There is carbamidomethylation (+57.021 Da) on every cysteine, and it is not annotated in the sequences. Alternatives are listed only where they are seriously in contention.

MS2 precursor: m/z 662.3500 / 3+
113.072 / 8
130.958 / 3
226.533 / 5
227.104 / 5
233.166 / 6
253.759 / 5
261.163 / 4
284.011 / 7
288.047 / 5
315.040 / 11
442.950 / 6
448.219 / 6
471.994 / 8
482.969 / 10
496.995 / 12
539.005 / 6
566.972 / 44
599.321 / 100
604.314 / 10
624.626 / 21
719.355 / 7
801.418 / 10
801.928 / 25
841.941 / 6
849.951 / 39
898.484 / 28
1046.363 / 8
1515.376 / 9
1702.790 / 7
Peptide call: STPPASPSTLSVMEQIALR [60%]
Neutral mass: 1984.028 Da
Peak annotations:
113.072 / 8 <none>
130.958 / 3 <none>
226.533 / 5 <none>
227.104 / 5 <none>
233.166 / 6 <none>
253.759 / 5 <none>
261.163 / 4 <none>
284.011 / 7 <none>
288.047 / 5 <none>
315.040 / 11 <none>
442.950 / 6 <none>
448.219 / 6 <none>
471.994 / 8 <none>
482.969 / 10 <none>
496.995 / 12 <none>
539.005 / 6 <none>
566.972 / 44 <none>
599.321 / 100 <none>
604.314 / 10 <none>
624.626 / 21 <none>
719.355 / 7 <none>
801.418 / 10 <none>
801.928 / 25 <y15++>
841.941 / 6 <y16-NH3++>
849.951 / 39 <none>
898.484 / 28 <none>
1046.363 / 8 <none>
1515.376 / 9 <none>
1702.790 / 7 <none>

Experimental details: This one is from Homo sapiens. Which fragmentation method? HCD.